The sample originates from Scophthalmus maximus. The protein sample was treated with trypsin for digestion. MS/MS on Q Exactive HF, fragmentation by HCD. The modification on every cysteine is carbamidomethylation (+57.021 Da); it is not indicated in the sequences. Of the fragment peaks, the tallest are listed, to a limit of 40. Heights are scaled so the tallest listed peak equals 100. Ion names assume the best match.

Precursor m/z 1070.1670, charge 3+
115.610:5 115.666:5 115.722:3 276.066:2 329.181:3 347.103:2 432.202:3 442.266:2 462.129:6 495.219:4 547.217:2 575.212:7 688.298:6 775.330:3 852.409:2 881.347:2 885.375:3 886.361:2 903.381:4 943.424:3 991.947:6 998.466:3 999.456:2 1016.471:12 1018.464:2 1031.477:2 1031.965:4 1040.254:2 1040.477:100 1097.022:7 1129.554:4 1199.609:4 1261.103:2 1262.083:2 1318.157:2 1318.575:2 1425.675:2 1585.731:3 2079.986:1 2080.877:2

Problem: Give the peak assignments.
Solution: 1040.477 = y18++; 1016.471 = b9+; 1097.022 = y19++; 575.212 = b5+; 688.298 = b6+; 462.129 = b4+; 991.947 = y17++; 495.219 = int. PPGQD; 1199.609 = y10+; 903.381 = b8+; 1031.965 = y18-NH3++; 1129.554 = b10+; 1585.731 = y13+; 998.466 = b9-H2O+; 943.424 = y16++; 432.202 = y3+; 775.330 = b7+; 885.375 = b8-H2O+; 329.181 = int. LSQ; 1261.103 = y22++; 442.266 = int. ILSQ; 547.217 = a5+; 1031.477 = y18-H2O++; 347.103 = b3+; 276.066 = int. CD; 852.409 = y7+; 886.361 = b8-NH3+; 1425.675 = y12+; 999.456 = b9-NH3+

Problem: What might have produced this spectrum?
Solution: DACDILSQLIPPGQDCPEPLHSYGLPCR [99%]

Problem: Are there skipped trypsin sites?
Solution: None were missed.